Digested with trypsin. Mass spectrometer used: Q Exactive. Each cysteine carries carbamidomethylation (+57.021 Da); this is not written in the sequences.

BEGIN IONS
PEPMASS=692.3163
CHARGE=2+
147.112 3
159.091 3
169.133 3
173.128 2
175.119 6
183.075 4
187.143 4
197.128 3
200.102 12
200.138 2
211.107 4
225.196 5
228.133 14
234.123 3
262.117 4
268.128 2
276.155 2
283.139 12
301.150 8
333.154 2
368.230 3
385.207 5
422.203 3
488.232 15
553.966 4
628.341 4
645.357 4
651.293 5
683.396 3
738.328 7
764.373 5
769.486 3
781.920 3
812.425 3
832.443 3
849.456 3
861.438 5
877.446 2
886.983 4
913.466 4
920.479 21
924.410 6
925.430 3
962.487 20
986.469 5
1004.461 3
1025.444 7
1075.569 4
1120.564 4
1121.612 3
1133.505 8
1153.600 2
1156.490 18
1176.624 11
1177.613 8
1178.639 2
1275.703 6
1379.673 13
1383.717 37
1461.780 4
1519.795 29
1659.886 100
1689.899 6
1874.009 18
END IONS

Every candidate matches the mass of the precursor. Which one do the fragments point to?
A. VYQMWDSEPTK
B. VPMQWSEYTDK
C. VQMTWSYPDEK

Option C, VQMTWSYPDEK. Matching b and y ions: 1 for A, 2 for B and 9 for C.

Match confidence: firm
Identified fragments:
ion	m/z
y1	147.112
immonium W	159.091
a2	200.138
b2-17	211.107
b2	228.133
y2	276.155
y4	488.232
y5	651.293
y6	738.328
y7	924.410
y8	1025.444
y9	1156.490